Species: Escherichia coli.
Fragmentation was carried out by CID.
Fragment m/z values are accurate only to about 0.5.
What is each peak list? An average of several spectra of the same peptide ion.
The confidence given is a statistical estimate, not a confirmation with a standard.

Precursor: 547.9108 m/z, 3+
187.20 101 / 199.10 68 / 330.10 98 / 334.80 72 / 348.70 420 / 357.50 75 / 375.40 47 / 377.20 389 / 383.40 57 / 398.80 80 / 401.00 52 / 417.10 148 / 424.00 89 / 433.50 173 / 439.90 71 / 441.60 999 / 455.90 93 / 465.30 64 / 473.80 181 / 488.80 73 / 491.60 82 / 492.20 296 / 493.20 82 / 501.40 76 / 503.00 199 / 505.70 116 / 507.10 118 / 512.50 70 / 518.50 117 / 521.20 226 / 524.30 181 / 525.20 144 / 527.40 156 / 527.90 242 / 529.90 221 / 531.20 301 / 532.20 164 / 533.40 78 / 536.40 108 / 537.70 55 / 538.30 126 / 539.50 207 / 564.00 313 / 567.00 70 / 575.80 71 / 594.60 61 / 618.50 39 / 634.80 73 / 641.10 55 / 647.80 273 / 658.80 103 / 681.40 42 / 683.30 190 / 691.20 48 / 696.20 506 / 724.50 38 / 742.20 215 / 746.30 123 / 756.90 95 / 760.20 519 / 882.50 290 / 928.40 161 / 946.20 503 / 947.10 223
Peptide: EFASEPVWFGDSDR
Chance of being right: 99%
Backbone bonds with an ion: 9 of 13
Residues whose order the peaks leave open: S4-E5, F9-G10, S12-R14
Assigned peaks: y3 (377.20) | y4 (492.20) | y6 (696.20) | y6^2 (348.70) | y7^2 (441.60) | y8^2 (491.60) | y11^2 (647.80) | y12^2 (683.30) | y13^2 (756.90) | b5 (564.00) | b7 (760.20) | b8 (946.20) | b8^2 (473.80) | b10^2 (575.80) | b3-18 (330.10) | b4-18 (417.10) | b9-18^2 (538.30) | y4 M+1 (493.20) | b8 M+1 (947.10)